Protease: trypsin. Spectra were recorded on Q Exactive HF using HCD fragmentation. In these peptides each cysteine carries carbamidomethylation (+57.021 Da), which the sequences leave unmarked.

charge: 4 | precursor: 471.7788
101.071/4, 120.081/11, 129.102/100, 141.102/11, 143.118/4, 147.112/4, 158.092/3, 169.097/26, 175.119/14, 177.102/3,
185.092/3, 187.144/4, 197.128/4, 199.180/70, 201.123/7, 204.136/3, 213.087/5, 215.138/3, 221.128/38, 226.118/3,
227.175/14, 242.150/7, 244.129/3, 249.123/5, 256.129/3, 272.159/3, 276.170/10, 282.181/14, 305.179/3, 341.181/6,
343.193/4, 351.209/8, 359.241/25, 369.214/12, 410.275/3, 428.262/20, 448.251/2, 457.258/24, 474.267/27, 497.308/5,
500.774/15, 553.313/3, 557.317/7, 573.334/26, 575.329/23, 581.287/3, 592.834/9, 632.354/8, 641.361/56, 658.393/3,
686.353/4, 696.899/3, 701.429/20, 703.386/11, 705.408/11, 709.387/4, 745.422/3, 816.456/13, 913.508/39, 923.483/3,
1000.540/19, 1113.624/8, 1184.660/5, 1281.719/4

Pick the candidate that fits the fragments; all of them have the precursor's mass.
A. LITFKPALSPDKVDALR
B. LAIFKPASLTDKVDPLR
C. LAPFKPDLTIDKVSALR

A

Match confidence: confident
Ion assignments: imm(F) (120.081) | internal PA-28 (141.102) | y1-17 (158.092) | internal PA (169.097) | y1 (175.119) | internal SP (185.092) | internal IT-28 (187.144) | internal IT-18 (197.128) | a2 (199.180) | internal LS (201.123) | internal PD (213.087) | internal IT (215.138) | internal TF-28 (221.128) | b2 (227.175) | internal DK (244.129) | internal TF (249.123) | internal ALS (272.159) | internal FK (276.170) | internal PAL (282.181) | internal PDK (341.181) | y3 (359.241) | internal PALS (369.214) | internal KPAL (410.275) | y8-18(2+) (448.251) | y8(2+) (457.258) | y4 (474.267) | y9(2+) (500.774) | y15(3+) (553.313) | y10(2+) (557.317) | y5 (573.334) | y11(2+) (592.834) | y12-18(2+) (632.354) | y12(2+) (641.361) | y13-17(2+) (696.899) | y6 (701.429) | y13(2+) (705.408) | y7 (816.456) | y8 (913.508) | y9 (1000.540) | y10 (1113.624) | y11 (1184.660) | y12 (1281.719)